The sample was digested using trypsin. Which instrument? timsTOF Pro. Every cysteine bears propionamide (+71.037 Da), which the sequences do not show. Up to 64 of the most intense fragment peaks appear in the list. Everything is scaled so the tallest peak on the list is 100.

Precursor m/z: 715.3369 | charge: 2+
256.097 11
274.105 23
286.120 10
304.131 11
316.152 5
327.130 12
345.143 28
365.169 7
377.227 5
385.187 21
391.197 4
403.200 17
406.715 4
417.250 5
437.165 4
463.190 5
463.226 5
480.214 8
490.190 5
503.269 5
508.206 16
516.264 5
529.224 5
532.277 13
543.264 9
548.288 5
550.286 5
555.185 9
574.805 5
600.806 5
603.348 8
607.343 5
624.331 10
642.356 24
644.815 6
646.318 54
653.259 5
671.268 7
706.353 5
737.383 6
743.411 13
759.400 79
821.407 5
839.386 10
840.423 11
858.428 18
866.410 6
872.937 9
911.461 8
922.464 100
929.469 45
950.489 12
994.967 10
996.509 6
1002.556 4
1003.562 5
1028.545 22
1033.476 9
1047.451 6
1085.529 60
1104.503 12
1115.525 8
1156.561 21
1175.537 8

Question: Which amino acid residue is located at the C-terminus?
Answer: Arginine, R.

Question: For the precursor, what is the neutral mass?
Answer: 1428.659 Da, i.e. (m/z − 1.00728) × 2.

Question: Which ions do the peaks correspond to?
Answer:
417.250: y(3)
532.277: y(4)
646.318: y(5)
759.400: y(6)
922.464: y(7)
1085.529: y(8)
543.264: y(8)^2+
1156.561: y(9)
274.105: b(3)
345.143: b(4)
508.206: b(5)
671.268: b(6)
256.097: b(3)-18
327.130: b(4)-18
490.190: b(5)-18
653.259: b(6)-18
480.214: a(5)
391.197: int YLN

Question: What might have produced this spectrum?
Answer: DSAAYYLNDLER, probability 99%

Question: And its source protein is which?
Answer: Guanine nucleotide-binding protein G(i) subunit alpha-2 (GNAI2, P04899), residues 151 to 162.

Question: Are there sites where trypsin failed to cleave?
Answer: Missed cleavages: none.